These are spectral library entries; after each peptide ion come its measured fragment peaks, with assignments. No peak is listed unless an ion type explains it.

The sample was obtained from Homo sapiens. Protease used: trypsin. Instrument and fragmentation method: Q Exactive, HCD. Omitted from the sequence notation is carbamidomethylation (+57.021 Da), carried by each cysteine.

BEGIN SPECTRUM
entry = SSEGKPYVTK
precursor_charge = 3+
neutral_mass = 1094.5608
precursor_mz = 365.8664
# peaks
84.046; 184 (immonium E-H2O)
84.082; 493 (immonium K-NH3)
101.108; 37 (immonium K)
102.056; 348 (immonium E)
129.104; 999 (y1-H2O)
130.088; 176 (y1-NH3)
136.078; 51 (immonium Y)
147.078; 357 (a2)
147.115; 359 (y1)
157.063; 72 (b2-H2O)
175.073; 160 (b2)
230.153; 51 (y2-H2O)
248.164; 202 (y2)
304.181; 49 (y5^2)
347.236; 69 (y3)
360.197; 120 (int(PYV))
389.222; 80 (int(KPY))
396.738; 89 (y7^2)
452.256; 184 (y8-H2O^2)
504.784; 74 (y9^2)
510.290; 59 (y4)
589.344; 43 (y5-H2O)
607.353; 386 (y5)
792.482; 78 (y7)
END SPECTRUM
Estimated confidence: 0.99